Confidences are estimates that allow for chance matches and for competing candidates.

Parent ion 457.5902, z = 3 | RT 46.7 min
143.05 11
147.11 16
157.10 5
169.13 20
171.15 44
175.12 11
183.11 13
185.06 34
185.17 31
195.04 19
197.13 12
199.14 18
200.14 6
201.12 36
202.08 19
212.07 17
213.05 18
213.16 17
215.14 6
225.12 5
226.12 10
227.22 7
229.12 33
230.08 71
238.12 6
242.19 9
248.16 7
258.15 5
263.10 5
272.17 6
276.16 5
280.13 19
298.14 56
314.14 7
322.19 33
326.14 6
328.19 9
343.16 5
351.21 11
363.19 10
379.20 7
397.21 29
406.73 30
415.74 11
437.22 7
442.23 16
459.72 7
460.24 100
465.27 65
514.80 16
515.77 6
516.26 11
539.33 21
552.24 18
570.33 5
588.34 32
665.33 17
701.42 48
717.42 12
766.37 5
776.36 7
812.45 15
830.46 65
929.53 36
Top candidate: DNIVVEIKPSEK
How sure: very high, 99%
PTMs: none
Intensity explained: 65%
Precursor neutral mass: 1369.749 Da
Annotation: 147.11 -> y1, 171.15 -> internal VV-CO, 185.17 -> internal IV-CO, 199.14 -> internal VV, 201.12 -> internal VE-CO, 202.08 -> a2, 212.07 -> b2-H2O, 213.05 -> b2-NH3, 213.16 -> internal IV, 229.12 -> internal VE, 230.08 -> b2, 242.19 -> internal IK, 258.15 -> y2-H2O, 276.16 -> y2, 314.14 -> internal PSE, 326.14 -> b3-NH3, 328.19 -> internal VVE, 343.16 -> b3, 351.21 -> y6²⁺, 363.19 -> y3, 406.73 -> y7-H2O²⁺, 415.74 -> y7²⁺, 442.23 -> b4, 460.24 -> y4, 465.27 -> y8²⁺, 514.80 -> y9²⁺, 570.33 -> y5-H2O, 588.34 -> y5, 701.42 -> y6, 812.45 -> y7-H2O, 830.46 -> y7, 929.53 -> y8

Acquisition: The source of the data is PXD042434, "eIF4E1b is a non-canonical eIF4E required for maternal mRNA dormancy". Organism(s): Danio rerio. Proteolysis: trypsin. Fragmentation method: HCD.